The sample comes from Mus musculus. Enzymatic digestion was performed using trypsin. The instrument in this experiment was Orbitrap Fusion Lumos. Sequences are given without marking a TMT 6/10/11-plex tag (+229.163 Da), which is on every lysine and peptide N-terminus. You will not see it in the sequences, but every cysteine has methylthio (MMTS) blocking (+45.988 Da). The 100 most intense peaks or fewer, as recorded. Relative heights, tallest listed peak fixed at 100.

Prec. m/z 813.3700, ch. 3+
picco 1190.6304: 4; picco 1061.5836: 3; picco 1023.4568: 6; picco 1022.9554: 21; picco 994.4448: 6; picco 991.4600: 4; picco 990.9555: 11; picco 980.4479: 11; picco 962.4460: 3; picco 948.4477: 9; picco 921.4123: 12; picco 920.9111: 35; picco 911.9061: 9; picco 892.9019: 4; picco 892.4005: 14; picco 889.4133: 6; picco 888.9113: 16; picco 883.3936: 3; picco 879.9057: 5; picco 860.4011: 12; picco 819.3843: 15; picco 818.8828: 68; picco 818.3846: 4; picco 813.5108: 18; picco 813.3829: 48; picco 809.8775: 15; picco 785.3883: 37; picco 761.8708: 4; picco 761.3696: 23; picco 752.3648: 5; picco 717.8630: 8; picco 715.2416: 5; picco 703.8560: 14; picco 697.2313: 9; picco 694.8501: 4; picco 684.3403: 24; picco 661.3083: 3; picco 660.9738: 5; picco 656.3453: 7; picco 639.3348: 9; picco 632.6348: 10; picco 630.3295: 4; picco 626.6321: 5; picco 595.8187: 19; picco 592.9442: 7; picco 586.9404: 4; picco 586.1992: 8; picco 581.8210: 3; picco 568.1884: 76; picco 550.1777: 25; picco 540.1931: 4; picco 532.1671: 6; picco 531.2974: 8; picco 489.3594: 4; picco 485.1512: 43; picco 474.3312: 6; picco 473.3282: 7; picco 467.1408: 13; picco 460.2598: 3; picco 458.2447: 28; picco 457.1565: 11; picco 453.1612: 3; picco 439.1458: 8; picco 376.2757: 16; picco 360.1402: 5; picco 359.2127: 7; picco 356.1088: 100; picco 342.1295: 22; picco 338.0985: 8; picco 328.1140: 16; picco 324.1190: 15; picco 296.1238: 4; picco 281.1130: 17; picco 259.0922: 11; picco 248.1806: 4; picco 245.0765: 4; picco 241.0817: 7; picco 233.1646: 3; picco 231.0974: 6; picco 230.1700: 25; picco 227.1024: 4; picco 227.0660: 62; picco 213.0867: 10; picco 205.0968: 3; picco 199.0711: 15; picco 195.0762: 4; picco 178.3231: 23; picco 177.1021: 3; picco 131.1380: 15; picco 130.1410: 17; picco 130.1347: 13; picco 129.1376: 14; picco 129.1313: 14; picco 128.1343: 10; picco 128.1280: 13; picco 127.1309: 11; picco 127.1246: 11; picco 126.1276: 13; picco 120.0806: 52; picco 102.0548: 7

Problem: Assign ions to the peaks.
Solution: y2 +FD 281.11; b5 1061.58; b5++ 531.30; b6 +E 1190.63; b6++ 595.82; b7++ +S 639.33; b8++ +E 703.86; b9++ +D 761.37; b10++ +D 818.88; b11++ +M[Oxidation] 892.40; b12++ +G 920.91; b13++ +F 994.44; b14++ +G 1022.96; b7-H2O++ 630.33; b8-H2O++ 694.85; b9-H2O++ 752.36; b10-H2O++ 809.88; b11-H2O++ 883.39; b12-H2O++ 911.91; immonium E 102.05; immonium F 120.08; tag ion 230.17; reporter ion 126.13; reporter ion 127.12; reporter ion 127.13; reporter ion 128.13; reporter ion 128.13; reporter ion 129.13; reporter ion 129.14; reporter ion 130.13; reporter ion 130.14; reporter ion 131.14; b9++ iso1 761.87; b10++ iso1 819.38; b11++ iso1 892.90; b12++ iso1 921.41; b14++ iso1 1023.46

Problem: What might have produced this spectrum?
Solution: KEESEESEDDM[Oxidation]GFGLFD - secure

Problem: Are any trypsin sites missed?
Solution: missed=1; after K1.

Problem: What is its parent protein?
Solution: Large ribosomal subunit protein P1 (Rplp1, P47955), residues 98 to 114.

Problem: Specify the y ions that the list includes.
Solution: y2.

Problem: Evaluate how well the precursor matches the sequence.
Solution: Calculated m/z: 813.3701; error: -0.1 ppm.